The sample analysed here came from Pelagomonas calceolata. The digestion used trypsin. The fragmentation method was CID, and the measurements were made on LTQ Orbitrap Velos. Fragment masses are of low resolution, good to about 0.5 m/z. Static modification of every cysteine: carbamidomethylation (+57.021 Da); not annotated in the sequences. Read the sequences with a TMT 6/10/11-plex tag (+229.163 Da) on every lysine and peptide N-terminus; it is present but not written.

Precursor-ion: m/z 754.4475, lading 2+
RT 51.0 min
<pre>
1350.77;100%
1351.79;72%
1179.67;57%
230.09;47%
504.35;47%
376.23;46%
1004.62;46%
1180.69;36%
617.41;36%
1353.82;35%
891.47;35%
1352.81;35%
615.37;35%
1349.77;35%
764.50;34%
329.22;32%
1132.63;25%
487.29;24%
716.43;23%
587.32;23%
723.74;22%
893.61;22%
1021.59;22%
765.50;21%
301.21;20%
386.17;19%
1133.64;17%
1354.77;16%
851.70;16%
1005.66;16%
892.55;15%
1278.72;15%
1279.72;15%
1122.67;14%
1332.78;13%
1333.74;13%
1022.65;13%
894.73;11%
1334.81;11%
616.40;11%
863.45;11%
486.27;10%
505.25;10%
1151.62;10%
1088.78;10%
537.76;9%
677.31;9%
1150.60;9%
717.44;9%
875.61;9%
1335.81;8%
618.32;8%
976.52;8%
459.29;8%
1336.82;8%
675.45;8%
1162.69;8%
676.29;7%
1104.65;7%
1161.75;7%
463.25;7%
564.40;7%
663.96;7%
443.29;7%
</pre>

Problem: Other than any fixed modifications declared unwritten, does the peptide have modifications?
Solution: No, there is none to report.

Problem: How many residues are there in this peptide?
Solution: It has 9 residues.

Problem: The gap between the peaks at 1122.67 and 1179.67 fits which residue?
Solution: Taking the difference yields 57.00, in agreement with glycine (G), residue mass 57.02.

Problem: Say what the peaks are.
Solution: 376.23 = y1; 504.35 = y2; 617.41 = y3; 764.50 = y4; 893.61 = y5; 1021.59 = y6; 1122.67 = y7; 1179.67 = y8; 329.22 = b1; 386.17 = b2; 487.29 = b3; 615.37 = b4; 891.47 = b6; 1004.62 = b7; 1132.63 = b8; 486.27 = y2-H2O; 875.61 = y5-H2O; 1161.75 = y8-H2O; 1162.69 = y8-NH3; 301.21 = a1; 459.29 = a3; 716.43 = a5; 863.45 = a6; 505.25 = y2 iso1; 616.40 = b4 iso1; 618.32 = y3 iso1; 765.50 = y4 iso1; 892.55 = b6 iso1; 894.73 = y5 iso1; 1005.66 = b7 iso1; 1022.65 = y6 iso1; 1133.64 = b8 iso1; 1180.69 = y8 iso1

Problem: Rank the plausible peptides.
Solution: VGTQEFLQK - 99%

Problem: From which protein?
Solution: acetylornithine transaminase (PECAL_2P31610, A0A8J2SC26), residues 240 to 248.

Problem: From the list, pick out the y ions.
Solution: y1, y2, y3, y4, y5, y6, y7 and y8.